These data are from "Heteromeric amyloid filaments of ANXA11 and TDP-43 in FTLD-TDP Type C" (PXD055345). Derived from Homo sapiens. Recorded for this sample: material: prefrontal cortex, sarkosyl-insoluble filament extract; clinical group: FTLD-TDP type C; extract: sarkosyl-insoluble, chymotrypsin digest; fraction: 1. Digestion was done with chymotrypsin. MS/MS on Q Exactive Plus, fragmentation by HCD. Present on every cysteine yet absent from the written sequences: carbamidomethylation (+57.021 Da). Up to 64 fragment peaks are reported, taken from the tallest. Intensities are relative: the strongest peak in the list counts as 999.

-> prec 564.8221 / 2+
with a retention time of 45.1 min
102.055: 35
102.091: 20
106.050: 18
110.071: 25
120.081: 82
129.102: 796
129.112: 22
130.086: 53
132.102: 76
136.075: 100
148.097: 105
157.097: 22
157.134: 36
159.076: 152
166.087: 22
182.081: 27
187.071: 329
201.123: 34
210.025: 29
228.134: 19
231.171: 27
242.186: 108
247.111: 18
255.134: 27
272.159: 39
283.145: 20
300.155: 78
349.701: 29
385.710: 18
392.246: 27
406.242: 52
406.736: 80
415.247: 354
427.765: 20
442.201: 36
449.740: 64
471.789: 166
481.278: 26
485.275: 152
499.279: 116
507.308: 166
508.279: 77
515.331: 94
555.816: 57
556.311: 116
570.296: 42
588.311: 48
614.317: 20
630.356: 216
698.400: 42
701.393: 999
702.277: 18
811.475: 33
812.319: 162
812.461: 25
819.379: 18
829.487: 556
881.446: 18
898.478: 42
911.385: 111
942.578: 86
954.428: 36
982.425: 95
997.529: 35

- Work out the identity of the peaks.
  701.39 (y7); 129.10 (GV-CO internal); 829.49 (y8); 415.25 (y8++); 187.07 (b2); 630.36 (y6); 507.31 (y10++); 471.79 (y9++); 159.08 (a2); 556.31 (prec-NH3++); 242.19 (LK internal); 515.33 (y5); 942.58 (y9); 406.74 (y8-NH3++); 300.16 (b3); 132.10 (y1); 449.74 (b9++); 555.82 (prec-H2O++); 406.24 (y8-H2O++); 898.48 (b9); 272.16 (a3); 811.48 (y8-H2O); 231.17 (y2); 481.28 (b5-H2O); 812.46 (y8-NH3); 157.10 (GV internal); 129.11 (imm R); 614.32 (b6); 228.13 (AGV internal); 881.45 (b9-NH3); 385.71 (b7++)

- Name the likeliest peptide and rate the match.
  DALKADRAGVL - 99%

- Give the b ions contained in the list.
  b2, b3, b6, b7 and b9.